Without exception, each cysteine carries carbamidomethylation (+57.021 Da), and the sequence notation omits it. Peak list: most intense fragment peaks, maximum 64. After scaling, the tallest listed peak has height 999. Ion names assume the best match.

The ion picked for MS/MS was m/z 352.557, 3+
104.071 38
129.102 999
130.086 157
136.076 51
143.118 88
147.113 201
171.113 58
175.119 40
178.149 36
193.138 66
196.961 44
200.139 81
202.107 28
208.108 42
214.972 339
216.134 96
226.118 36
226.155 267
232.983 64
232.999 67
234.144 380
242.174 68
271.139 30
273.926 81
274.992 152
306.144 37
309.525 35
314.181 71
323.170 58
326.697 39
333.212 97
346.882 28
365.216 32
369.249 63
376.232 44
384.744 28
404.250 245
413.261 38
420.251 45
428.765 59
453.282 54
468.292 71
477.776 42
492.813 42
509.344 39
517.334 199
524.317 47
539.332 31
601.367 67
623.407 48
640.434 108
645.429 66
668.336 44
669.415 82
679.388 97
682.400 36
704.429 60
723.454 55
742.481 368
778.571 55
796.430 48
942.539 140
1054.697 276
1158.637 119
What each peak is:
  147.113 y(1) +K
  234.144 y(2) +S
  333.212 y(3) +V
  404.250 y(4) +A
  517.334 y(5) +I
  645.429 y(6) +K
  742.481 y(7) +P
  428.765 y(8)^2 +N
  492.813 y(9)^2 +K
  200.139 b(2) +AK
  314.181 b(3) +N
  539.332 b(5) +PK
  723.454 b(7) +IA
  129.102 y(1)-H2O
  130.086 y(1)-NH3
  216.134 y(2)-H2O
  420.251 y(8)-NH3^2
  346.882 precursor-NH3^3
  453.282 internal NPKI
  468.292 internal KNPK
  509.344 internal PKIAV
Top candidate: AKNPKIAVSK (99%)
Mods: none
Calculated mass: 1054.6499 Da
Explained intensity: 51%
Bonds covered: 9 of 9
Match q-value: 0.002
Organism: Homo sapiens
Neutral mass: 1054.649 Da
Residues whose order the peaks leave open: none

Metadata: The sample derives from Homo sapiens. Conditions of this sample: strain: Jurkat; material: cells; health: T-cell acute lymphoblastic leukemia; treatment: lysis with sodium deoxycholate; dose: 0.25% (w/v); extract: HLA class I immunoprecipitation (W6/32); fraction: pooled even fractions. No protease was used to prepare these peptides. Measured on Orbitrap Fusion Lumos.